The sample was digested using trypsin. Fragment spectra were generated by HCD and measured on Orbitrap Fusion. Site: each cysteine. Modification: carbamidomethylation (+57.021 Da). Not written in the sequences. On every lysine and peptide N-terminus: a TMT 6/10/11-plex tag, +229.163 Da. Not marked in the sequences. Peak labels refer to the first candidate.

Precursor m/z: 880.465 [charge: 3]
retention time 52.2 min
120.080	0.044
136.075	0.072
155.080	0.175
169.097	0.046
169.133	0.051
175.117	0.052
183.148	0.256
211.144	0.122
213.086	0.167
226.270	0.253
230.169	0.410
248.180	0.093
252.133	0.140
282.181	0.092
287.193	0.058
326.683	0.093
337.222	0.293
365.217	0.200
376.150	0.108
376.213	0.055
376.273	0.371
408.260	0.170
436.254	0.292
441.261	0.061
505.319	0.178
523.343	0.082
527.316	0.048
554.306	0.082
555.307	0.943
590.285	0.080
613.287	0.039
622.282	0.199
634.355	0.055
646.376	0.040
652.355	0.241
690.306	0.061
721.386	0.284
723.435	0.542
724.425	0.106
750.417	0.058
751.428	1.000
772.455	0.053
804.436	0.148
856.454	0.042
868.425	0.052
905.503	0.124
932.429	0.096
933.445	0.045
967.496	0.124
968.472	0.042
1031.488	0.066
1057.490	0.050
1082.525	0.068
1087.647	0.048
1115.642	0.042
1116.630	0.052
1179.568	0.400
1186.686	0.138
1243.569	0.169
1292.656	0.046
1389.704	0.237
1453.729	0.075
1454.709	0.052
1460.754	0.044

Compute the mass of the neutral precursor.
2638.373 Da, from (m/z − 1.00728) × 3.

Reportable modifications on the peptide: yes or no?
Yes, the following: oxidation on M17.

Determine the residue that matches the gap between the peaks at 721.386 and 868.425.
Delta = 147.039; match: methionine (M) with oxidation (residue mass 147.035).

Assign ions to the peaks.
376.27 -> y1+ +K; 505.32 -> y2+ +E; 634.36 -> y3+ +E; 721.39 -> y4+ +S; 868.43 -> y5+ +M[+15.9949]; 1031.49 -> y6+ +Y; 1243.57 -> y8+ +PD; 622.28 -> y8++; 1453.73 -> y10+ +PL; 287.19 -> b1+ +G; 441.26 -> b3+ +PG; 555.31 -> b4+ +N; 652.36 -> b5+ +P; 751.43 -> b6+ +V; 905.50 -> b8+ +PG; 1115.64 -> b10+ +PL; 1186.69 -> b11+ +A; 967.50 -> y6-CH4SO+; 1179.57 -> y8-CH4SO+; 590.29 -> y8-CH4SO++; 613.29 -> y8-H2O++; 1292.66 -> y9-CH4SO+; 1389.70 -> y10-CH4SO+; 723.44 -> a6+; 1087.65 -> a10+; 155.08 -> int(PG); 169.10 -> int(AP); 183.15 -> int(PL-CO); 211.14 -> int(PL); 213.09 -> int(PD); 252.13 -> int(PGP); 282.18 -> int(PLA); 365.22 -> int(PGPL); 376.15 -> int(PDY); 436.25 -> int(PGPLA); 136.08 -> imm. Y; 230.17 -> whole tag

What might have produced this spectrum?
GPGNPVPGPLAPLPDYM[+15.9949]SEEK
Chance of being right: 99%

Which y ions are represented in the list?
y1, y2, y3, y4, y5, y6, y8 and y10.

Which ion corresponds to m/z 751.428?
At m/z 751.428 the ion is b6+, which denotes the first 6 residues (GPGNPV), charge 1+.